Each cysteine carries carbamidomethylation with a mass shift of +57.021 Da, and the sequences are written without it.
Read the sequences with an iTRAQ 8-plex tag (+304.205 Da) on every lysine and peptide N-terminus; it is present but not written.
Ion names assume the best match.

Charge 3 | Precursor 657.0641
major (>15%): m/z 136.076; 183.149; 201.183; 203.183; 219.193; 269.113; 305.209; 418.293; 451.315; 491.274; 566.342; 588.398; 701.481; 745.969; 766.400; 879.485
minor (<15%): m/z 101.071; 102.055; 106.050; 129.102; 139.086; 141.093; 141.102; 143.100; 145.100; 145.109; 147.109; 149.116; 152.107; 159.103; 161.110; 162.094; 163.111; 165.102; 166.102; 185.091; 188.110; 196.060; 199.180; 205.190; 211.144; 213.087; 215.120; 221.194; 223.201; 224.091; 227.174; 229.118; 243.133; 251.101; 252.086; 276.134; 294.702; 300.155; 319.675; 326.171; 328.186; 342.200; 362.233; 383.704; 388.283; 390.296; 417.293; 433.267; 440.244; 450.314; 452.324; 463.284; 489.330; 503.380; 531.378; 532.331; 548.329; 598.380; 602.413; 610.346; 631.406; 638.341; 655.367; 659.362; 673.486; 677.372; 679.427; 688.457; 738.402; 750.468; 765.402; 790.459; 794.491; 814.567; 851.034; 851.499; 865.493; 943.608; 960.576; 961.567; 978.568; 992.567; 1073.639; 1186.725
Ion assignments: {"imm. E": 102.055, "y1": 106.050, "imm. Y": 136.076, "y2-H2O": 251.101, "y2": 269.113, "tag ion": 305.209, "internal-DPI": 326.171, "a1": 390.296, "b1": 418.293, "a2": 503.380, "b2": 531.378, "b3": 588.398, "internal-EKD-H2O": 659.362, "a4": 673.486, "internal-EKD": 677.372, "b7²⁺": 688.457, "b4": 701.481, "b8²⁺": 745.969, "internal-LEKD": 790.459, "b9²⁺": 794.491, "b5": 814.567, "b10²⁺": 851.034, "b6": 943.608}
Putative peptide: LLGLLEKDPIYS
Est. probability: 99%
Calculated monoisotopic mass: 1968.1757 Da | Precursor mass error: -2.6 ppm | Explained intensity: 36% | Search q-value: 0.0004 | Source protein: Glycosyl transferase (MAE_55250, B0JGT1) | Protein positions: 314-325 | Taxon: Microcystis aeruginosa | Residues the ladder does not order: none

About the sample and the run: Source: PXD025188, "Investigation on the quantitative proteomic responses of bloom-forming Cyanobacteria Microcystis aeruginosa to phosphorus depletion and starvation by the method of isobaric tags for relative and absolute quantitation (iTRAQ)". Biological source: Microcystis aeruginosa. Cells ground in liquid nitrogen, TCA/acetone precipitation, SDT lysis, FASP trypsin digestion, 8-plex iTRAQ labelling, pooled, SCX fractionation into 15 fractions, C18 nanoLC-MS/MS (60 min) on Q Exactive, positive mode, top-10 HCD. Experimental condition: strain: FACHB-905; material: cells; medium: BG-11 with varied phosphorus; time: 7 days; mixed conditions: phosphorus 5.4 mg/L (2 replicates), 0.054 mg/L (3 replicates), 0 mg/L (3 replicates); fraction: SCX fraction 5. Proteolysis was carried out with trypsin. The peptide ions were fragmented by HCD; the mass spectrometer was Q Exactive HF.